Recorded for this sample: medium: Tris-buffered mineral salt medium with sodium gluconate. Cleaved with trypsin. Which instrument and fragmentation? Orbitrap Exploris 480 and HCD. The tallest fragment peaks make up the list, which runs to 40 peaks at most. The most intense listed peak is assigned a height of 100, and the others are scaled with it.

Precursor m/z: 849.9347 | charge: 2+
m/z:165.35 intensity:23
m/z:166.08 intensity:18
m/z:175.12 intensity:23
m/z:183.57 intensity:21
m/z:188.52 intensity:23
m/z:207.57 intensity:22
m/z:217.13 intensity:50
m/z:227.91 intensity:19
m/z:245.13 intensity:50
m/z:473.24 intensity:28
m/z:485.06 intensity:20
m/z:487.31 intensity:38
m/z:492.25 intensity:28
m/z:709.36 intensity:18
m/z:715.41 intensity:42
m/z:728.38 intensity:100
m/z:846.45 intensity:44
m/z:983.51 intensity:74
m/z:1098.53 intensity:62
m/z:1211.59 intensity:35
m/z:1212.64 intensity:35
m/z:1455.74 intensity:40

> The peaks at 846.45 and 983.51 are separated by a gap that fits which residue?
The gap is 137.06, which matches histidine (H), residue mass 137.06.

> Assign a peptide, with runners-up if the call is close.
SGVPFLDHMLDQIAR
How sure: 0.99

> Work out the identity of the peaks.
175.12 (y1) | 487.31 (y4) | 715.41 (y6) | 846.45 (y7) | 983.51 (y8) | 492.25 (y8^2) | 1098.53 (y9) | 1455.74 (y12) | 728.38 (y12^2) | 217.13 (int. PF-CO) | 245.13 (int. PF) | 473.24 (int. PFLD)